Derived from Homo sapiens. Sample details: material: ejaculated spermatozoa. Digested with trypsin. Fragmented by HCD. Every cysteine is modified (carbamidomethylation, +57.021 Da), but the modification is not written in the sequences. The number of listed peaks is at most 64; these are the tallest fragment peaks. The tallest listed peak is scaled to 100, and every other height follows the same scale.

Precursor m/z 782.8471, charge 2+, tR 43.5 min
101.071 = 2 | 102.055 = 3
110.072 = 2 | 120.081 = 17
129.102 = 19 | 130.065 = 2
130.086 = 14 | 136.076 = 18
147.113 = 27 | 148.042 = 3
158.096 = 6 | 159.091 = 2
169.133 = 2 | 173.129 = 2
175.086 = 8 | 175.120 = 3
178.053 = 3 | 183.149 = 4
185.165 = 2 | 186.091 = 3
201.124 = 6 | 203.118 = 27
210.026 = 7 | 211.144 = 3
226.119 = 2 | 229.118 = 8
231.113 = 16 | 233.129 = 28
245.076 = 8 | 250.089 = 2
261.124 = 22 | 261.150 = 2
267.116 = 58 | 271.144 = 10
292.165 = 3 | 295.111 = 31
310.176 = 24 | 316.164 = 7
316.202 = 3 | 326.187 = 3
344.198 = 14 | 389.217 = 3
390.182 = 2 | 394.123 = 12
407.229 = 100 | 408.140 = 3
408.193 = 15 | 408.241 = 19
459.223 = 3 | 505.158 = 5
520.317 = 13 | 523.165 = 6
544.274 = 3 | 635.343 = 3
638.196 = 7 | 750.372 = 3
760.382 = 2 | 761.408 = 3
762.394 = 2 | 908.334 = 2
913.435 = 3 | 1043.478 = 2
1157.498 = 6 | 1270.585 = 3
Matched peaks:
407.23  y3
267.12  a2
295.11  b2
233.13  internal PY-CO
147.11  y1
310.18  y2
261.12  internal PY
129.10  y1-H2O
136.08  imm. Y
120.08  imm. F
231.11  b2-CH4SO
408.19  b3
344.20  b3-CH4SO
130.09  y1-NH3
520.32  y4
394.12  internal YDD
229.12  internal LD
245.08  internal DE
201.12  internal LD-CO
1157.50  y9
523.17  internal DEYD
183.15  internal IP-CO
408.14  internal DEY
292.17  y2-H2O
1270.59  y10
459.22  b4-CH4SO
913.44  y7
635.34  y5
102.06  imm. E
389.22  y3-H2O
211.14  internal IP
750.37  y6
390.18  b3-H2O
Proposed peptide: M[Oxidation]FLDEYDDIPYK (0.99)
Modifications: oxidation on M1
Chemical formula: C72H101N13O24S
Error: -0.4 ppm
Protein match: Dynein axonemal heavy chain 1 (DNAH1, Q9P2D7)
Location: 3859-3870
Order taken from the database: M1-F2, D4-E5